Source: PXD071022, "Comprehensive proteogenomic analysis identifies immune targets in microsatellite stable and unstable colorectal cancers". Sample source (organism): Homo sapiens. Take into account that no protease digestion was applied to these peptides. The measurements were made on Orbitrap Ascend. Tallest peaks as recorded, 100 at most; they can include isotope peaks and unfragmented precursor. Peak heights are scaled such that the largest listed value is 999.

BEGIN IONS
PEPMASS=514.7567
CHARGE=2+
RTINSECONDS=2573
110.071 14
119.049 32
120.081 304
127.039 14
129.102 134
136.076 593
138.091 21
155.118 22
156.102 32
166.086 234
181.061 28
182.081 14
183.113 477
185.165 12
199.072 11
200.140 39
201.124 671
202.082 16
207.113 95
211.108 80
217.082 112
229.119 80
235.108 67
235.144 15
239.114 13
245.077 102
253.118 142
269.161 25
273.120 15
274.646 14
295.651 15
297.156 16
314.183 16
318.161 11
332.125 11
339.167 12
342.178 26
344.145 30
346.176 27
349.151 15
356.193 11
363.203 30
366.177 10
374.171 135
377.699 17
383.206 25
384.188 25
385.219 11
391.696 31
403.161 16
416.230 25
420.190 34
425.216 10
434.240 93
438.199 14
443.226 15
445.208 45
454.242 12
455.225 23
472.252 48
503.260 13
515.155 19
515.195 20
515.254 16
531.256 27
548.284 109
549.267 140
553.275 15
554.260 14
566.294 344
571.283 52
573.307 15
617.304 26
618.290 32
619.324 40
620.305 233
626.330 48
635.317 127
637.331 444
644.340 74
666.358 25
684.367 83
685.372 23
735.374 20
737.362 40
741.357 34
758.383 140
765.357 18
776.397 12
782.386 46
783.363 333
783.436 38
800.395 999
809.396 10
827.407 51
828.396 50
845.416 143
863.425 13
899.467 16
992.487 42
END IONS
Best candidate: EVYAKANSF
Match probability: 0.99
Mods: none
Formula: C47H69N11O15
Theoretical neutral mass: 1027.4975 Da
Precursor mass error: +1.3 ppm
Intensity explained: 71%
Cleavages seen: 7 of 8
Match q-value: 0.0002
Protein's organism: Homo sapiens
Precursor neutral mass: 1027.499 Da
Peak annotations:
  166.086 y1
  253.118 y2
  438.199 y4
  566.294 y5
  637.331 y6
  800.395 y7
  899.467 y8
  229.119 b2
  776.397 b7
  863.425 b8
  235.108 y2-H2O
  349.151 y3-H2O
  420.190 y4-H2O
  548.284 y5-H2O
  549.267 y5-NH3
  274.646 y5-H2O++
  619.324 y6-H2O
  620.305 y6-NH3
  782.386 y7-H2O
  783.363 y7-NH3
  391.696 y7-H2O++
  211.108 b2-H2O
  374.171 b3-H2O
  445.208 b4-H2O
  573.307 b5-H2O
  644.340 b6-H2O
  758.383 b7-H2O
  845.416 b8-H2O
  201.124 a2
  200.140 AK internal
  202.082 NS internal
  273.120 ANS internal
  314.183 KAN internal
  363.203 YAK internal
  385.219 AKAN internal
  434.240 YAKA internal
  120.081 immonium F
  136.076 immonium Y